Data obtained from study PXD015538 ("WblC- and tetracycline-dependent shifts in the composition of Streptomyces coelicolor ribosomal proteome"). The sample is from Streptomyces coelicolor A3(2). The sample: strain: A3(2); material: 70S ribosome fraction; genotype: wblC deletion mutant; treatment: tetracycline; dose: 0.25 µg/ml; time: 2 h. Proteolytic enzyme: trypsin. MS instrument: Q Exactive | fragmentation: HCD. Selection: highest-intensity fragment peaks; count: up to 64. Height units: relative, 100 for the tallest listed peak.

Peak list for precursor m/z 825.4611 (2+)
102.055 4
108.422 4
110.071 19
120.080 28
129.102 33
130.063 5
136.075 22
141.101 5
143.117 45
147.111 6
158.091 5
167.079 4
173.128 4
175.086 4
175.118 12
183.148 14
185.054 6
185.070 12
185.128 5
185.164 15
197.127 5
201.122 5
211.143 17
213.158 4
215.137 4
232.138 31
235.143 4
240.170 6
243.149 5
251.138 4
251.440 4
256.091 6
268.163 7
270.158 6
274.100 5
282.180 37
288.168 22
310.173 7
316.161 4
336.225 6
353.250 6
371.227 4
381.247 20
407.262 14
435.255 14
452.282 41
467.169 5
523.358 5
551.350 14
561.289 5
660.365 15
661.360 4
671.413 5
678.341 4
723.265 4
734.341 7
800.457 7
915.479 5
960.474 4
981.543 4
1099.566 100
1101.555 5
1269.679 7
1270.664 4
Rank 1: [+57.0215]-LPIAVPAGVDVTIDGR - 75%; or none of these - 25%
Peak assignments: y11 1099.566, a1 143.117, b4 452.282, int PIA 282.180, y2 232.138, b3 381.247, int PI 211.143, y6 660.365, int PI-CO 183.148, b5 551.350, y1 175.118, b2 268.163, y13 1269.679, a3 353.250, a2 240.170, y1-NH3 158.091, int VP 197.127, a5 523.358, int IA 185.128, y5 561.289, int VT 201.122, int VT-CO 173.128, int TI 215.137